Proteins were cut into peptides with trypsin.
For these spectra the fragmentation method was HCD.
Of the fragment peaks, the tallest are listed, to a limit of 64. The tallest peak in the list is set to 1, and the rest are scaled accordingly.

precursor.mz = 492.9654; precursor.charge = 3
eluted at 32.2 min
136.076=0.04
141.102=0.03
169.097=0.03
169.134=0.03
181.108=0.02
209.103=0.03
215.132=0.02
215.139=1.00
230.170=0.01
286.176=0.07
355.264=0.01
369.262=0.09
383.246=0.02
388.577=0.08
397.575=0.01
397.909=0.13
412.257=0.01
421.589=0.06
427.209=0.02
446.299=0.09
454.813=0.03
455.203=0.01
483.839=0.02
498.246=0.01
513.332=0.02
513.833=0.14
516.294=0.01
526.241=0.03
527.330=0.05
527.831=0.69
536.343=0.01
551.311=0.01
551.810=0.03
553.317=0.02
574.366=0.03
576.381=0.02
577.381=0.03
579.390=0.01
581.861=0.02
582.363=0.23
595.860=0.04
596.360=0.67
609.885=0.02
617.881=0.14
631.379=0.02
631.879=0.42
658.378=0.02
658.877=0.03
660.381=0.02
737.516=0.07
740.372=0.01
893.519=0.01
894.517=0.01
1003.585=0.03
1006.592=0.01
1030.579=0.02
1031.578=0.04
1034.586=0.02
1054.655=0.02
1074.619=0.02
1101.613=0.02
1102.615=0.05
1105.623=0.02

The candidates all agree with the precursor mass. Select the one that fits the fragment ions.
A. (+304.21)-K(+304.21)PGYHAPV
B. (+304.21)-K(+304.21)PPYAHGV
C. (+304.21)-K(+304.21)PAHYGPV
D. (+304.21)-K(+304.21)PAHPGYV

A fits best.

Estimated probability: 95%
Identified fragments: Y immonium (136.076), int AP-CO (141.102), int AP (169.097), int HA-CO (181.108), int HA (209.103), y(2) (215.139), y(3) (286.176), b(1)^2 (369.262), b(3)^2 (446.299), int PGYH (455.203), int PGYHA (526.241), b(4)^2 (527.831), b(5)^2 (596.360), b(6)^2 (631.879), b(1) (737.516), y(7) (740.372), b(4) (1054.655)